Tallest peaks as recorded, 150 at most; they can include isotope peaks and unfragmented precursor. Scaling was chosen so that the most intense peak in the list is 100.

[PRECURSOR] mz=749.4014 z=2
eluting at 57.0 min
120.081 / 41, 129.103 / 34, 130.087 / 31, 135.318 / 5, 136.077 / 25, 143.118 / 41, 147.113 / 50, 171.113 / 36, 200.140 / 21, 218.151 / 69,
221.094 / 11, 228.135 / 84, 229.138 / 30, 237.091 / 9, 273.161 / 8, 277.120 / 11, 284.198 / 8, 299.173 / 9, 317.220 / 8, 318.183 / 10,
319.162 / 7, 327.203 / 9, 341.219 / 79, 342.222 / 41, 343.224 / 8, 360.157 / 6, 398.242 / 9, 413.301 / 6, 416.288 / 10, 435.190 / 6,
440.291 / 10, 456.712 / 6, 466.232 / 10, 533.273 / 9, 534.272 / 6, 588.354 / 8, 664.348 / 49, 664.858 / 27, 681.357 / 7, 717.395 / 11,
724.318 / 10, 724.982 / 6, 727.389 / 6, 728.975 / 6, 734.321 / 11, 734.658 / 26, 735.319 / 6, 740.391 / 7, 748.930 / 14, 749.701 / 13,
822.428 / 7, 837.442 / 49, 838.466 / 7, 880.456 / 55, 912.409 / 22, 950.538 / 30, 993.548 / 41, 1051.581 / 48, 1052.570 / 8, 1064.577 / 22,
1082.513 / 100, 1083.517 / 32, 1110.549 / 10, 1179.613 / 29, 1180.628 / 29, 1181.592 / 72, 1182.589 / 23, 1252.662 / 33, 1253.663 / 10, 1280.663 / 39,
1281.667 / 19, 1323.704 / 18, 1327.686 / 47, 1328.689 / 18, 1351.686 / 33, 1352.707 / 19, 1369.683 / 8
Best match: AVFETLGVQDVVAK plus a sodium ion in place of a proton (+21.982 Da), site not determined (good)
Source protein: Small ribosomal subunit protein uS5 (rpsE, Q57CS5)
Protein positions: 123-136
Taxon: Brucella abortus
Precursor neutral mass: 1496.788 Da
Ion assignments: 120.081 is immonium F; 129.103 is y1-H2O; 130.087 is y1-NH3; 143.118 is a2; 147.113 is y1; 171.113 is b2; 200.140 is y2-H2O; 218.151 is y2; 228.135 is int VQ; 229.138 is int VQ isotope; 277.120 is int FE; 317.220 is y3; 318.183 is b3; 398.242 is int LGVQ; 416.288 is y4; 664.348 is y12^2+; 681.357 is y6; 740.391 is parent-H2O^2+; 837.442 is y8; 950.538 is y9; 1051.581 is y10; 1082.513 is b10; 1083.517 is b10 isotope; 1181.592 is b11; 1182.589 is b11 isotope; 1252.662 is a12; 1253.663 is a12 isotope; 1280.663 is b12; 1281.667 is b12 isotope; 1323.704 is a13; 1327.686 is y12; 1328.689 is y12 isotope; 1351.686 is b13

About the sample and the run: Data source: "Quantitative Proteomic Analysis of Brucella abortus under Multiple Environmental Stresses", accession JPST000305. The sample is from Brucella abortus. Experimental condition: strain: 104-M; material: cells. Cleaved with trypsin. Tandem mass spectra were obtained on Q Exactive.